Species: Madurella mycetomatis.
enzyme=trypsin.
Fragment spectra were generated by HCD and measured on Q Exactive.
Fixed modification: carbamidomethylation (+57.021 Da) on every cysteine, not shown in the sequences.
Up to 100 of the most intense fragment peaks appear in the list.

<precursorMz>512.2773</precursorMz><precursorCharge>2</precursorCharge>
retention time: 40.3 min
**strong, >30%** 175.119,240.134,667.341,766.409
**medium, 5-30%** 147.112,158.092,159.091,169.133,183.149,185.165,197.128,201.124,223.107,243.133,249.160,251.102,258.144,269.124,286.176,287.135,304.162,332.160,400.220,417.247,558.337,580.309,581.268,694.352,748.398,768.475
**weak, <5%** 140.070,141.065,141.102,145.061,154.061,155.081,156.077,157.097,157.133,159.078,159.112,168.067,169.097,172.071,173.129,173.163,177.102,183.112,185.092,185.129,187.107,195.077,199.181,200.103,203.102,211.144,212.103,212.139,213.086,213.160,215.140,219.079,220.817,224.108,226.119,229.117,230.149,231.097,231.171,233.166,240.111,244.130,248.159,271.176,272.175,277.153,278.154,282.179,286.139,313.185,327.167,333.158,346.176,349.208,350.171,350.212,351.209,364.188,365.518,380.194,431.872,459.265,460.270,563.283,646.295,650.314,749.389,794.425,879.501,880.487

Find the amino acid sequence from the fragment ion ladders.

The precursor ion at m/z 512.2773 carries charge 2+, so its neutral mass is 1022.540 Da.

y-ion ladder, read starting at the C-terminus, from H2O plus a proton (19.018):
y1 175.119: +156.101 = R
y2 304.162: +129.043 = E
y3 417.247: +113.085 = L/I
y4 580.309: +163.062 = Y
y5 667.341: +87.032 = S
y6 766.409: +99.068 = V
y7 879.501: +113.092 = L/I
Delta (MH+ - last y): 144.05 = a gap that could be G + S

b-ion ladder, read starting at the N-terminus, from a single proton (1.007):
b2 145.061: +144.054 = a gap that could be G + S
b3 258.144: +113.083 = L/I

Result: [144.054]LVSYLER, incomplete where a mass is shown. Each L may be isoleucine.

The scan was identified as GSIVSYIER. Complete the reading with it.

GS accounts for the 144.054 gap (calc. 144.053).
Whole peptide: calculated 1022.540 Da, measured 1022.540.

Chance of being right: 99%
Assigned peaks:
667.341  y5
766.409  y6
175.119  y1
240.134  b3-H2O
580.309  y4
201.124  internal-SI
251.102  internal-SY
223.107  internal-SY-CO
258.144  b3
287.135  y2-NH3
185.165  internal-IV-CO
400.220  y3-NH3
417.247  y3
332.160  internal-VSY-H2O
158.092  y1-NH3
304.162  y2
243.133  internal-IE
249.160  internal-YI-CO
748.398  y6-H2O
749.389  y6-NH3
173.129  internal-SI-CO
879.501  y7
350.171  internal-VSY
364.188  internal-SYI
187.107  internal-VS
230.149  a3
213.160  internal-IV
215.140  internal-IE-CO
650.314  y5-NH3
563.283  y4-NH3
183.112  internal-SI-H2O
145.061  b2
159.112  internal-VS-CO
277.153  internal-YI
346.176  internal-SYI-H2O
169.097  internal-VS-H2O